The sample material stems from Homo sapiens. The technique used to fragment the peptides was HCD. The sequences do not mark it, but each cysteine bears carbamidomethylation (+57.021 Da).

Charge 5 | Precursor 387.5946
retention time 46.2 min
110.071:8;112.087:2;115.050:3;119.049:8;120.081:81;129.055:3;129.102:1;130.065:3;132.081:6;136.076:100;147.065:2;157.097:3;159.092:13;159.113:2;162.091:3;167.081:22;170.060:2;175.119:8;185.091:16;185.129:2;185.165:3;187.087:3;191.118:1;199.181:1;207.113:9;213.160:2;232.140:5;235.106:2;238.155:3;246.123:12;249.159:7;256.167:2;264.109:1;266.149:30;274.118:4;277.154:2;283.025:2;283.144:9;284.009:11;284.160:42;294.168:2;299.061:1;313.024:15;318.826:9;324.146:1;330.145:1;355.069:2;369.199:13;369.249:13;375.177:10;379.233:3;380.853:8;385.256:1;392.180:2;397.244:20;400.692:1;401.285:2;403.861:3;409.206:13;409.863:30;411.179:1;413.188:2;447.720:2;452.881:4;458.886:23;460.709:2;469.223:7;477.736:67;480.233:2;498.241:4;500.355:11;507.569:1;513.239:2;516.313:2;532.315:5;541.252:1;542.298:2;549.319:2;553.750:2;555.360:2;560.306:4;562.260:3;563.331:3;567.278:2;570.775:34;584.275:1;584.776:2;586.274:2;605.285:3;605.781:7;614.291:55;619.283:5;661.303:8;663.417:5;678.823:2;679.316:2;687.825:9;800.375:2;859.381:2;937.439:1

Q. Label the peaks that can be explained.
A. imm. H at 110.07; imm. R-NH3 at 112.09; imm. F at 120.08; imm. Y at 136.08; a2 at 157.10; imm. W at 159.09; b2-H2O at 167.08; y1 at 175.12; b2 at 185.09; internal VL-CO at 185.17; internal FS-CO at 207.11; internal VL at 213.16; y2 at 232.14; internal FS at 235.11; internal SW-CO at 246.12; internal LY-CO at 249.16; a3 at 256.17; b3-H2O at 266.15; internal SW at 274.12; internal LY at 277.15; b3 at 284.16; internal HR at 294.17; y7^3+ at 318.83; internal WH at 324.15; y3 at 369.20; a4 at 369.25; b4-H2O at 379.23; y8^3+ at 380.85; b4 at 397.24; y6-NH3^2+ at 400.69; y6^2+ at 409.21; y9^3+ at 409.86; internal SWH at 411.18; y10^3+ at 458.89; y7-NH3^2+ at 469.22; y7^2+ at 477.74; y4-H2O at 480.23; y4 at 498.24; y11^3+ at 513.24; a5 at 532.32; b5-H2O at 542.30; b5 at 560.31; y8-NH3^2+ at 562.26; internal SWHR at 567.28; y8^2+ at 570.78; internal HRYE at 586.27; y9-H2O^2+ at 605.29; y9-NH3^2+ at 605.78; y9^2+ at 614.29; y5 at 661.30; y10-H2O^2+ at 678.82; y10-NH3^2+ at 679.32; y10^2+ at 687.83; y6-NH3 at 800.38; y7-NH3 at 937.44

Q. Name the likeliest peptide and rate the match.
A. PSVLYFSWHRYEHGR
Posterior probability: 99%

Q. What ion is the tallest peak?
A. The ion imm. Y gives the peak at m/z 136.076; it corresponds to the immonium ion of tyrosine.

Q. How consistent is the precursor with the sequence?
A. From the calculated m/z, 387.5949, an error of -0.9 ppm follows.

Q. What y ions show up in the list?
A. y1, y2, y3, y4, y5, y6, y7, y8, y9, y10 and y11.